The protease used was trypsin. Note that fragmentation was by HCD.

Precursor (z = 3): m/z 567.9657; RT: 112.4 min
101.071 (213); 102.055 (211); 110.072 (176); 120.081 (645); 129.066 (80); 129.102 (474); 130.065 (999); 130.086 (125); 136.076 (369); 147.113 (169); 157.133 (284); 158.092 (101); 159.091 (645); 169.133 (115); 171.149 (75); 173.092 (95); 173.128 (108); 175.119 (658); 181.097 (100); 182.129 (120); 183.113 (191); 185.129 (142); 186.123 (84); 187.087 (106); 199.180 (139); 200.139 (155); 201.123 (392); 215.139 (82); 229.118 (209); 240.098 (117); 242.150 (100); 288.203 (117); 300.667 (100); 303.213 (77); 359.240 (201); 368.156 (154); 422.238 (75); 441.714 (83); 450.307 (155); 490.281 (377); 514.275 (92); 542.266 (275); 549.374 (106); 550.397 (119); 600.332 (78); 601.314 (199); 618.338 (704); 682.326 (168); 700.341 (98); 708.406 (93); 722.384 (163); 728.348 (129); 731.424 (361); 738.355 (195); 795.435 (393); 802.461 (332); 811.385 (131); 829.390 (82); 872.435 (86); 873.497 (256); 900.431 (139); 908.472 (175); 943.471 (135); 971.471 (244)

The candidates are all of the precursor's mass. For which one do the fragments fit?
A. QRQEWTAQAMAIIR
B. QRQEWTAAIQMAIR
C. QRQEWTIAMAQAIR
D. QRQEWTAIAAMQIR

QRQEWTAAIQMAIR, option B.

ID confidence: 99%
Fragment assignments:
101.071 → a1
102.055 → imm(E)
158.092 → y1-NH3
159.091 → imm(W)
175.119 → y1
288.203 → y2
359.240 → y3
441.714 → b7-H2O 2+
490.281 → y4
514.275 → a4
542.266 → b4
601.314 → y5-NH3
618.338 → y5
728.348 → b5
731.424 → y6
802.461 → y7
811.385 → b6-H2O
829.390 → b6
872.435 → a7
873.497 → y8
900.431 → b7
943.471 → a8
971.471 → b8